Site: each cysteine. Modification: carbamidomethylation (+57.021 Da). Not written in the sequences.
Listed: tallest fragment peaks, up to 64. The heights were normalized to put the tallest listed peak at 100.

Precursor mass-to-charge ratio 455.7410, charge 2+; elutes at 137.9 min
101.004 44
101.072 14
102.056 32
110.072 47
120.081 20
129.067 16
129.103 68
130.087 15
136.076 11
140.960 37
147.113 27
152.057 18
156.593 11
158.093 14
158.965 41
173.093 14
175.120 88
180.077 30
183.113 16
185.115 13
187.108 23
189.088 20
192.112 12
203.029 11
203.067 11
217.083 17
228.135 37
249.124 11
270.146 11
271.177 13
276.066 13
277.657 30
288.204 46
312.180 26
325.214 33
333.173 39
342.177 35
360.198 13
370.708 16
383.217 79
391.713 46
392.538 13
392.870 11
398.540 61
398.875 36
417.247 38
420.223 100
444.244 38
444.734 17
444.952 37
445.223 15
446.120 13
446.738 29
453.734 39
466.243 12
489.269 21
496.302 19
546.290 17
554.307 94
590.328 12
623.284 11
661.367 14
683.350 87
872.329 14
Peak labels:
m/z 101.072: a2
m/z 102.056: immonium E
m/z 110.072: immonium H
m/z 129.067: b2
m/z 158.093: y1-NH3
m/z 175.120: y1
m/z 228.135: b3
m/z 271.177: y2-NH3
m/z 277.657: y4++
m/z 288.204: y2
m/z 333.173: y5-H2O++
m/z 342.177: y5++
m/z 391.713: y6++
m/z 417.247: y3
m/z 420.223: y7++
m/z 446.738: prec-H2O++
m/z 554.307: y4
m/z 623.284: b6
m/z 683.350: y5
ID: AGVEHQ[Deamidated]LR (99%)
Modified residues: deamidation on Q6
Formula: C38H63N13O13
Calculated monoisotopic mass: 909.4668 Da
Mass error: +0.7 ppm
Share of listed intensity explained: 44%
Cleavages seen: 7 of 7
Organism: Homo sapiens
Order not shown by the fragments: none

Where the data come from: Source species: Homo sapiens. Peptides were produced with trypsin as the protease. Which fragmentation method? HCD.